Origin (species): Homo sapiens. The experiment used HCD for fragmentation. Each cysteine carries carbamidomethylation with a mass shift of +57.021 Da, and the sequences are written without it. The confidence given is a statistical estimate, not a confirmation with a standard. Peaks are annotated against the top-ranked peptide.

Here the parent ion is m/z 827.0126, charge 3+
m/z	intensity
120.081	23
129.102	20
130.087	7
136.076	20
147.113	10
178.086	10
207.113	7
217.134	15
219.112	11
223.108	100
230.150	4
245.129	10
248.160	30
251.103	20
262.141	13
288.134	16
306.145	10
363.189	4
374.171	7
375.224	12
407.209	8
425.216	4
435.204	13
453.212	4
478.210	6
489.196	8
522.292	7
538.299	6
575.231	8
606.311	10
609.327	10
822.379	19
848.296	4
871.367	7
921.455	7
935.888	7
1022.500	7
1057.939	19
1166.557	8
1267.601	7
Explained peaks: 147.113 (y1 +K), 248.160 (y2 +T), 363.189 (y3 +D), 478.210 (y4 +D), 606.311 (y5 +K), 822.379 (y7 +SE), 921.455 (y8 +V), 1022.500 (y9 +T), 1166.557 (y11 +GS), 1267.601 (y12 +T), 871.367 (y16^2+), 935.888 (y17^2+ +E), 1057.939 (y19^2+ +PF), 251.103 (b2 +SY), 129.102 (y1-H2O), 130.087 (y1-NH3), 230.150 (y2-H2O), 223.108 (a2), 217.134 (internal PF-CO), 245.129 (internal PF), 374.171 (internal PFE), 489.196 (internal PFED), 120.081 (Imm-F), 136.076 (Imm-Y)
Candidate sequences:
- SYNPFEDEDDTGSTVSEKDDTK	99%
Modifications: none
Elemental formula: C102H151N25O47
Calculated mass: 2478.0194 Da
Error: -1.4 ppm
Backbone bonds with an ion: 14 of 21
Protein's organism: Homo sapiens
Neutral mass: 2478.016 Da